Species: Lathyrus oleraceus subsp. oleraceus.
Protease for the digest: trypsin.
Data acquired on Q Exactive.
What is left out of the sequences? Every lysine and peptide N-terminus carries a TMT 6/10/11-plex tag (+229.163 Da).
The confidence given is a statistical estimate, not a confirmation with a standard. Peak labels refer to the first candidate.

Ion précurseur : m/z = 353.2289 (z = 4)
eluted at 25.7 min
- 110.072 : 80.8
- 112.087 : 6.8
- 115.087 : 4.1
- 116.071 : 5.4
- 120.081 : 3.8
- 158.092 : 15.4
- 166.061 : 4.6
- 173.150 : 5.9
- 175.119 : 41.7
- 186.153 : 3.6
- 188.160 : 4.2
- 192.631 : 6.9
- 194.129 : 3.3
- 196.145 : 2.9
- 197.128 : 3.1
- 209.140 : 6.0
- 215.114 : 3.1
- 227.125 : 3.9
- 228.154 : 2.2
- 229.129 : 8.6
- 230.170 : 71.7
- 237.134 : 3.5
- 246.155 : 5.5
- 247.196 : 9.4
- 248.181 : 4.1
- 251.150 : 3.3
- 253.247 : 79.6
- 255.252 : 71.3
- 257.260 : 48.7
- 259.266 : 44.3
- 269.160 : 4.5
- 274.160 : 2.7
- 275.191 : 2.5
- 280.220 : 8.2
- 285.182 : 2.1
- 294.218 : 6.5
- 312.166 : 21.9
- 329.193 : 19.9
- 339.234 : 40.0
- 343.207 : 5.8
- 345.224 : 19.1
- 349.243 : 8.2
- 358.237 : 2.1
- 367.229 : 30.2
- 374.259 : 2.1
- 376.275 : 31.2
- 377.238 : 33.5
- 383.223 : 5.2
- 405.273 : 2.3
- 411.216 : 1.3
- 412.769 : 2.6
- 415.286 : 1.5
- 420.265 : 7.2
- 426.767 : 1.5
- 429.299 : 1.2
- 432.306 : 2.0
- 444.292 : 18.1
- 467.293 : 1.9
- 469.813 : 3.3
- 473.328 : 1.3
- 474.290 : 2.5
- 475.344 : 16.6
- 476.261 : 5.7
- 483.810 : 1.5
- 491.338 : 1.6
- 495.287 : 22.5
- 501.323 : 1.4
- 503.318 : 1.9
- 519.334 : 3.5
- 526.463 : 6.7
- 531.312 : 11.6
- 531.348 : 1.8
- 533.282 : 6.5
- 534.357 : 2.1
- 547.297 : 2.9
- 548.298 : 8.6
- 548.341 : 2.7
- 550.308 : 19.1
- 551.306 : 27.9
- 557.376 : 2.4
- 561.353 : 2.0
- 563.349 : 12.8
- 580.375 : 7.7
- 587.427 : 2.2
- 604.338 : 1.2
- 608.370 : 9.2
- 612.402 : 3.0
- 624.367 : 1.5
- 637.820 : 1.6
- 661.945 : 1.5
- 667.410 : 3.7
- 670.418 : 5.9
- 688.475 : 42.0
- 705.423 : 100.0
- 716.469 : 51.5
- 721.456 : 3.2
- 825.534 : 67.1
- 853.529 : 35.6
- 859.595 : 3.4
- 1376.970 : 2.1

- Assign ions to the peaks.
  - y(1) +R, 175.119
- y(2) +A, 246.155
- y(3) +V, 345.224
- y(4) +V, 444.292
- y(5) +L, 557.376
- b(1) +K, 587.427
- b(1)^2, 294.218
- b(2) +E, 716.469
- b(3) +H, 853.529
- b(3)^3, 285.182
- b(4)^2 +L, 483.810
- y(1)-17, 158.092
- y(2)-17, 229.129
- a(2), 688.475
- a(3), 825.534
- immonium H, 110.072
- immonium R-17, 112.087
- intact tag, 230.170

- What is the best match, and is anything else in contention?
  KEHLVVAR (confident, 99%)

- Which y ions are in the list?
  y1, y2, y3, y4 and y5.